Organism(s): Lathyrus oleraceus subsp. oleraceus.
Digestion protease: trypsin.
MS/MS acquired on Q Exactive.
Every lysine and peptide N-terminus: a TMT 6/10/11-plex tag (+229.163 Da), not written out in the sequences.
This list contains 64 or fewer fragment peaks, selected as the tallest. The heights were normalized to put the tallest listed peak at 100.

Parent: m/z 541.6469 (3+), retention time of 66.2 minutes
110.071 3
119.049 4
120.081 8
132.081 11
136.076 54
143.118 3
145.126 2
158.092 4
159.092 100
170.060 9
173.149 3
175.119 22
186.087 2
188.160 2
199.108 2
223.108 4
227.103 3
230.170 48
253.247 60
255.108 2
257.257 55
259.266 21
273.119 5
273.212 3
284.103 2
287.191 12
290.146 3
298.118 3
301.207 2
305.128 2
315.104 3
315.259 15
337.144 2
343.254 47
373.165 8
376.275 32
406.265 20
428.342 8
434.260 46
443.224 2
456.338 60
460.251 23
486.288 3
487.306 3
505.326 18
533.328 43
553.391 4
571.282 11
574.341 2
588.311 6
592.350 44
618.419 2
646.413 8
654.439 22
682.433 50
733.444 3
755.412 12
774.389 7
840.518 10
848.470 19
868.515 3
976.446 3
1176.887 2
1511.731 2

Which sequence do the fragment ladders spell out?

The precursor at m/z 541.6469, charge 3+, has a neutral mass of 1621.919 Da.

The y ions, taken from the C-terminus, build up from water plus a proton (19.018):
y1 376.275: +357.257 = K(+229.16)
y3 592.350: +216.075 = a gap, perhaps C + L/I, or D + T, or E + S
y4 755.412: +163.062 = Y
Gap from the last y ion to MH+: 867.51 = a gap of unknown composition

For the b series, read from the N-terminus and start from a proton (1.007):
b1 343.254: +342.247 = L/I with the terminal +229.16
b2 456.338: +113.084 = L/I
b3 553.391: +97.053 = P
b4 682.433: +129.042 = E
b5 868.515: +186.082 = W

These singly charged ions give only part of the sequence: LLPEWY{216.075}K. L stands for leucine or isoleucine, which have the same mass.

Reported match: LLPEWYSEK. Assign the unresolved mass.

- SE: calculated 216.075, observed 216.075
Peptide mass: 1621.912 Da (calculated).

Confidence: 99%
Fragment matches:
m/z 136.076: imm Y
m/z 159.092: imm W
m/z 199.108: int(PE-CO)
m/z 227.103: int(PE)
m/z 230.170: intact tag
m/z 315.259: a1+
m/z 343.254: b1+
m/z 376.275: y1+
m/z 428.342: a2+
m/z 456.338: b2+
m/z 487.306: y2-H2O+
m/z 553.391: b3+
m/z 574.341: y3-H2O+
m/z 592.350: y3+
m/z 654.439: a4+
m/z 682.433: b4+
m/z 755.412: y4+
m/z 840.518: a5+
m/z 868.515: b5+
Another precursor seems to contribute: GFVISDWQGIDR [z=3] - y1+ 175.119, y2+ 290.146, b2+ 434.260, y4+ 460.251, b3+ 533.328, y5+ 588.311, b4+ 646.413, b5+ 733.444, y6+ 774.389, b6+ 848.470, y8+ 976.446